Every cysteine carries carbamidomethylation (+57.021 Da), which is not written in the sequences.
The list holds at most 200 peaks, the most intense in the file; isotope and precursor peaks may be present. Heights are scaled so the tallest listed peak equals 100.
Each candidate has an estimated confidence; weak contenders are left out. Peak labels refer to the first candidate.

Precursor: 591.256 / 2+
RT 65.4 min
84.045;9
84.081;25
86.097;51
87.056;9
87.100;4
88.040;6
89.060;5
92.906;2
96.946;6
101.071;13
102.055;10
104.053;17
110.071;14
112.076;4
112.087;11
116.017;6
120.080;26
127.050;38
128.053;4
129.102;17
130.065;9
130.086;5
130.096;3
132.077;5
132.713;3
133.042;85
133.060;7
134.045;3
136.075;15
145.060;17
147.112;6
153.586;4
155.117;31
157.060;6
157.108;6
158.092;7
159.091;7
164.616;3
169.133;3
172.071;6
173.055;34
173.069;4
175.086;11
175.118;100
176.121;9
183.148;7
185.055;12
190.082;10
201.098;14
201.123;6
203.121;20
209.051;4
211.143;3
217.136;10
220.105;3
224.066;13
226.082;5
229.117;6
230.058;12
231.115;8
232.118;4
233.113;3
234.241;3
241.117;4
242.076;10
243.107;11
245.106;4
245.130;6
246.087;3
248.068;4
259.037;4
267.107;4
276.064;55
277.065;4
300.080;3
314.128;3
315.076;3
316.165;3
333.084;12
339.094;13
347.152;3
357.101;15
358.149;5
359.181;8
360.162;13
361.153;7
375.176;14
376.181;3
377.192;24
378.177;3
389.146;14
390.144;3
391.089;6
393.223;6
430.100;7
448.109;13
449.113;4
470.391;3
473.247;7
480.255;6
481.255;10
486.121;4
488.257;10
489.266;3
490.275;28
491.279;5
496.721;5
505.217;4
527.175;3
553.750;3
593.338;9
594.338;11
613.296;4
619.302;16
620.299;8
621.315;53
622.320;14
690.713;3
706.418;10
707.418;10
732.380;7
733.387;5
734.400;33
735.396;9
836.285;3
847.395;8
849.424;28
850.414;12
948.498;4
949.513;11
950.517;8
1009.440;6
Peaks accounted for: y(1) 175.118; y(2) 377.192; y(3) 490.275; y(4) 621.315; y(5) 734.400; y(6) 849.424; b(2) 173.055; b(3) 333.084; b(4) 448.109; y(1)-H2O 157.108; y(1)-NH3 158.092; y(2)-H2O 359.181; y(2)-NH3 360.162; y(3)-NH3 473.247; y(7)-NH3++ 496.721; b(3)-H2O 315.076; b(4)-H2O 430.100; a(2) 145.060; CDI internal 389.146; DCD internal 391.089; Imm-L/I 86.097; Imm-D 88.040; Imm-M 104.053; Imm-R-NH3 112.087; Imm-C(cam) 133.042; Imm-W 159.091; Imm-L/I isotope 87.100; Imm-C(cam) isotope 134.045; y(1) isotope 176.121; b(4) isotope 449.113; y(3) isotope 491.279; y(4) isotope 622.320
Interpretation: GDCDIMLW(ox)R 0.99
Formula: C49H76N14O16S2
Calculated monoisotopic mass: 1180.5005 Da
Intensity explained: 43%
Cleavages seen: 7 of 8
From protein: Chlorite dismutase (cld2, A0A0K2GDB5)
Location: 67-75
Neutral mass: 1180.497 Da
Order not shown by the fragments: G1-D2
Apparently also in the isolation window: VMNQLLSFAR (2+), giving b(2) 231.115; y(3) 393.223; y(4) 480.255; y(5) 593.338; y(6) 706.418

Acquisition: The sample comes from Nitrospira moscoviensis. Digestion of the proteins employed trypsin. Acquired on Q Exactive.